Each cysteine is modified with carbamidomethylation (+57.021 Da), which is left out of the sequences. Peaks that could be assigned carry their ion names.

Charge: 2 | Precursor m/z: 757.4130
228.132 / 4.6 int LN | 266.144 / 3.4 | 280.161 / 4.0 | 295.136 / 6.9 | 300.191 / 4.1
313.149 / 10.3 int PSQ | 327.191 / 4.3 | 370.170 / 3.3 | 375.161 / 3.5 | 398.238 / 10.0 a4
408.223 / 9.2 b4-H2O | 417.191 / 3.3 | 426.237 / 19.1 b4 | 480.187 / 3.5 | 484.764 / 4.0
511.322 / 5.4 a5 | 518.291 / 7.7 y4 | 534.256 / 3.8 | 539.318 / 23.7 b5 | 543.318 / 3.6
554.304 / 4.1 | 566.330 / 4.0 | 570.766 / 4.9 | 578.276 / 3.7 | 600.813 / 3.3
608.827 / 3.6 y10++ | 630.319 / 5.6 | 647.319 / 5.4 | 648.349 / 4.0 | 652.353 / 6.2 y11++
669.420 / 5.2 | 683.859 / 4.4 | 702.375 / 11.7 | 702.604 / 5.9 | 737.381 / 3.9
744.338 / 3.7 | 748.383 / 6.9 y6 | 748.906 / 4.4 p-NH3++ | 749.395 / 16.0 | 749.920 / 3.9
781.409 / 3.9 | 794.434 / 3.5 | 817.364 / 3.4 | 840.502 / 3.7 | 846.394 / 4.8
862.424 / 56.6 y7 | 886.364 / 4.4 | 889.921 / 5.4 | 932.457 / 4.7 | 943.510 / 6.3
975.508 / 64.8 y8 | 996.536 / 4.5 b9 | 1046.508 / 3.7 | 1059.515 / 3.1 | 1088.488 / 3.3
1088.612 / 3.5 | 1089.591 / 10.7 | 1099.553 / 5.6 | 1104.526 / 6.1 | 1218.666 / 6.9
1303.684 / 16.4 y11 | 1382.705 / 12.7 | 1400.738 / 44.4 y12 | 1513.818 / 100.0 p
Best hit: IPSQLLNTELTER [0.99]
PTMs: none | Monoisotopic mass: 1512.8148 Da | Precursor error: -2.2 ppm | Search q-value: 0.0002 | Protein match: Peroxidasin homolog (Pxdn, Q3UQ28) | Residues: 1127-1139 | Species: Mus musculus | Order not shown by the fragments: T8-E9, L10-R13

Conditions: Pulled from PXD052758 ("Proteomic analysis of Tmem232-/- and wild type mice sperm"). This sample is of Mus musculus origin. Conditions of this sample: material: sperm from caudal epididymis; time: 8 weeks old; multiplexed genotypes: Tmem232 knockout and wild type. Proteolysis: trypsin. Instrument for these spectra: timsTOF Pro. The peak lists were processed by MaxQuant, which moves fragments of known charge to their 1+ m/z.